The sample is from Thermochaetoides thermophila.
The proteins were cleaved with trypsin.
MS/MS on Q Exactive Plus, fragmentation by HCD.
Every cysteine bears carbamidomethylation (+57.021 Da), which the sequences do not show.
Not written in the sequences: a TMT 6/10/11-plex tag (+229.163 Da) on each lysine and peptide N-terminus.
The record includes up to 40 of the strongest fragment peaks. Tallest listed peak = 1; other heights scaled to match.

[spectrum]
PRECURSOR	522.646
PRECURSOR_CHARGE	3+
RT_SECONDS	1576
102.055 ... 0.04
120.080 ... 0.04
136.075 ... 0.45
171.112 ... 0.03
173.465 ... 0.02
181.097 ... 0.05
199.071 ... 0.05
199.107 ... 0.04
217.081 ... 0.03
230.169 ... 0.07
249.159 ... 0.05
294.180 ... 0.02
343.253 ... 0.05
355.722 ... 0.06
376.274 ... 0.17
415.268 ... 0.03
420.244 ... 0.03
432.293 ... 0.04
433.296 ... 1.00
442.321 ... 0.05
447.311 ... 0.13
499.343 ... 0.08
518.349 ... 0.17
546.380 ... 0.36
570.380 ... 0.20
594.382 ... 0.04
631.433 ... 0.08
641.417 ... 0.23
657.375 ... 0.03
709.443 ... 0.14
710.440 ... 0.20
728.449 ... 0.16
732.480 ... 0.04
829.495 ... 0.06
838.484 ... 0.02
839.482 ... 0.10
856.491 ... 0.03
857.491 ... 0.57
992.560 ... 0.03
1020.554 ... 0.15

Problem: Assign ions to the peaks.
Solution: {"433.296": "y2", "857.491": "b7", "136.075": "Imm-Y", "546.380": "y3", "641.417": "b5", "570.380": "b4", "710.440": "b6-H2O", "376.274": "y1", "728.449": "b6", "1020.554": "b8", "709.443": "y4", "839.482": "b7-H2O", "499.343": "b3", "230.169": "whole tag", "829.495": "a7", "442.321": "b2", "343.253": "b1", "199.071": "int SE-H2O", "102.055": "Imm-E", "992.560": "a8", "217.081": "int SE", "171.112": "int LG", "838.484": "y5"}

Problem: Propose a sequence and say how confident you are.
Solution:
- LVGAASEYLGK, probability 0.99

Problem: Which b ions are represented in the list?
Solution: b1, b2, b3, b4, b5, b6, b7 and b8.

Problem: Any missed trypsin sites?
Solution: None present.

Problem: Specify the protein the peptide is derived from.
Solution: Putative heat shock protein (CTHT_0008010, G0RZX9, Chaetomium thermophilum), residues 138 to 148.

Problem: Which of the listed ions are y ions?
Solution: y1, y2, y3, y4 and y5.